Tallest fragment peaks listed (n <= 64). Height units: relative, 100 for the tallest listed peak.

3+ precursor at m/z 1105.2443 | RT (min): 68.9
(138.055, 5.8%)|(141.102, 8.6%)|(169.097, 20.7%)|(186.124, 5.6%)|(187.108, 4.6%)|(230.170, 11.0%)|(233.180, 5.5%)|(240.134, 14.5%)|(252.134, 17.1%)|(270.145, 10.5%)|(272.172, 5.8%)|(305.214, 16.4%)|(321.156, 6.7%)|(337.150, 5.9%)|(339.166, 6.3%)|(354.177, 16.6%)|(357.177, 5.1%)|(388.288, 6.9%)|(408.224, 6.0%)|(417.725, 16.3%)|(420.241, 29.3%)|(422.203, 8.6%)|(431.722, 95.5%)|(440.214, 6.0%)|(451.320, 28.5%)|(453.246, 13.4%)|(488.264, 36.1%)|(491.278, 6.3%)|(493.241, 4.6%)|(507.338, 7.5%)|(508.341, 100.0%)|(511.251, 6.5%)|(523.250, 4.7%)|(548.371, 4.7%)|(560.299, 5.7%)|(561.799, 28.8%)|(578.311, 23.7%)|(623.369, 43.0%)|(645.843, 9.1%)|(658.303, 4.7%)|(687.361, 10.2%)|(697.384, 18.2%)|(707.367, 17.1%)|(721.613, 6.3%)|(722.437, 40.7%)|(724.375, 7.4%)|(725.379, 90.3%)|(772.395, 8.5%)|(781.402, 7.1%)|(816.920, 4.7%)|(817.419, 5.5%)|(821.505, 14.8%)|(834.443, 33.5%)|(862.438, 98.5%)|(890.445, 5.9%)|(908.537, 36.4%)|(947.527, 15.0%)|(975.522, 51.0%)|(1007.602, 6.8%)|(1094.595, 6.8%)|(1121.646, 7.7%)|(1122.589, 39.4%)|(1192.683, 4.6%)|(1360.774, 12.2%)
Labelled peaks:
int. PA-28: 141.102
int. PA: 169.097
int. VS: 187.108
int. PAA: 240.134
int. PAT-18: 252.134
int. PAT: 270.145
tag ion: 305.214
int. PAAN: 354.177
int. PATS: 357.177
b1: 420.241
b5^2: 431.722
y1: 451.320
int. PAANV: 453.246
b6^2: 488.264
b2: 491.278
y2: 508.341
b3-18: 560.299
b7^2: 561.799
b3: 578.311
y3: 623.369
b9^2: 645.843
b10-18^2: 687.361
a4: 697.384
b4-18: 707.367
y4: 722.437
b4: 725.379
b12-18^2: 781.402
b13-18^2: 816.920
b13-18^2 13C: 817.419
y5: 821.505
a5: 834.443
b5: 862.438
b14^2: 890.445
y6: 908.537
a6: 947.527
b6: 975.522
y7: 1007.602
a7: 1094.595
y8: 1121.646
b7: 1122.589
y9: 1192.683
y11: 1360.774
Sequence: [TMTpro]-DASFHIFPATSTAESSPAANVSVVDGK[TMTpro] 0.99
Theoretical neutral mass: 3312.7123 Da | Precursor error: -0.4 ppm | Cleavages seen: 19 of 26 | Protein: Oxysterol-binding protein (Osbpl6, A6HMH4) | Species: Rattus norvegicus | Neutral mass: 3312.711 Da | Order not shown by the fragments: P8-A9, T10-E14, P17-A18

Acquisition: The sample derives from Rattus norvegicus. Experimental condition: material: whole brain. The proteins underwent trypsin digestion. How were the spectra acquired? On Orbitrap Fusion, using HCD.